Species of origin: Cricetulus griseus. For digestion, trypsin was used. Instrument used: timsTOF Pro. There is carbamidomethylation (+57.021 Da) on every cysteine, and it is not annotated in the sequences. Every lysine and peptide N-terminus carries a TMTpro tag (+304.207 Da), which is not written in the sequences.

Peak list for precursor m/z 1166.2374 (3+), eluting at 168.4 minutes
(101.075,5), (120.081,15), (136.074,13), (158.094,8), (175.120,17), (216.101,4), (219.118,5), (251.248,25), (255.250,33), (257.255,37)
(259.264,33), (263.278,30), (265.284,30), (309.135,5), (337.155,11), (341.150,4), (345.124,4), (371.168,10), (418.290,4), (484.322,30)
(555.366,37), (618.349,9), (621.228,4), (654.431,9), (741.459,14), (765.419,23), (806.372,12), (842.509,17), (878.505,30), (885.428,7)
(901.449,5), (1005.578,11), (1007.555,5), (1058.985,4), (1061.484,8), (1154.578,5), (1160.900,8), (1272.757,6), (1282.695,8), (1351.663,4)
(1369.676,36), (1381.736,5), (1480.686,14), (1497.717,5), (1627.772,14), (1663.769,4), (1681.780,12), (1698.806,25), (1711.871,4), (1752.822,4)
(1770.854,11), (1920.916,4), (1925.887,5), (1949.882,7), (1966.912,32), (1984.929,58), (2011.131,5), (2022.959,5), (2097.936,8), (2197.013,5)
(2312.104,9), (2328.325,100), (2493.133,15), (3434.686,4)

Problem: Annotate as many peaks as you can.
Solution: 120.081 is Imm-F, 136.074 is Imm-Y, 158.094 is y1-NH3, 175.120 is y1, 484.322 is y4, 555.366 is y5, 618.349 is b3, 654.431 is y6, 741.459 is y7, 765.419 is b4, 842.509 is y8, 878.505 is b5, 1005.578 is y9, 1007.555 is b6, 1154.578 is b7, 1282.695 is y11, 1351.663 is b9-H2O, 1369.676 is b9, 1381.736 is y12, 1480.686 is b10-H2O, 1627.772 is b11, 1681.780 is b12-NH3, 1698.806 is b12, 1752.822 is b13-NH3, 1966.912 is b15-H2O, 1984.929 is b15, 2097.936 is b16-H2O, 2197.013 is b17-H2O

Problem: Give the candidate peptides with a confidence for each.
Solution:
1. NQAFIEM[+15.9949]NTEEAANTMVNYYTSVAPVLR [99%]

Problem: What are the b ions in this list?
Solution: b3, b4, b5, b6, b7, b9, b11, b12 and b15.

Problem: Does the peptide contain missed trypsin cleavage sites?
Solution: None.